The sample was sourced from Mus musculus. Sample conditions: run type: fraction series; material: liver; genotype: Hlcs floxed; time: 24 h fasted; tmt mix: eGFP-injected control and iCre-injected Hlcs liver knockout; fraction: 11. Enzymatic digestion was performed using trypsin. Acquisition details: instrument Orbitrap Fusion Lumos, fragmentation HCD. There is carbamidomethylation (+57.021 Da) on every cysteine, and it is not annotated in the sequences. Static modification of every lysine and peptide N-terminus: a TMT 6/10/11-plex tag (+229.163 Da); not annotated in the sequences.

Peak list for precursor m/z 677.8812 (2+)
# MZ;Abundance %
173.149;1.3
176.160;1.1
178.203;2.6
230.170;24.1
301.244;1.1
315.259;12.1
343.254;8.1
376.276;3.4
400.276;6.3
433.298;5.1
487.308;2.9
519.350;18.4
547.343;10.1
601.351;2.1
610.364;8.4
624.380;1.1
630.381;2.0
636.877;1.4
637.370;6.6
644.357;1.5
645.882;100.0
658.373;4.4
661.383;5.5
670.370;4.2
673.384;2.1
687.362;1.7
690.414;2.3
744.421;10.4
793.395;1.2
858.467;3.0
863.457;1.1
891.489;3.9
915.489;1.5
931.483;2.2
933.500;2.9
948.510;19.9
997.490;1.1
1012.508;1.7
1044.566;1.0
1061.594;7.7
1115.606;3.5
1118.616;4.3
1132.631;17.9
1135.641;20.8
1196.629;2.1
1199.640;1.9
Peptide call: IGFM(ox)NNGK
How sure: very strong, 99%
Modified residues: oxidation on M4
Calculated monoisotopic mass: 1353.7481 Da
Precursor error: -0.2 ppm
Intensity explained: 68%
Bonds covered: 6 of 7
Protein match: Aldehyde oxidase 3 (Aox3, G3X982)
Residues: 853-860
Organism: Mus musculus
Stretches of unproven order: none
Matched peaks:
376.276,y1 +K
433.298,y2 +G
661.383,y4 +NN
1012.508,y7 +GFM(ox)
343.254,b1 +I
400.276,b2 +G
547.343,b3 +F
644.357,y4-NH3
744.421,y5-CH4SO
891.489,y6-CH4SO
948.510,y7-CH4SO
630.381,b4-CH4SO
858.467,b6-CH4SO
915.489,b7-CH4SO
315.259,a1
519.350,a3
645.882,p-CH4SO++
230.170,cleaved tag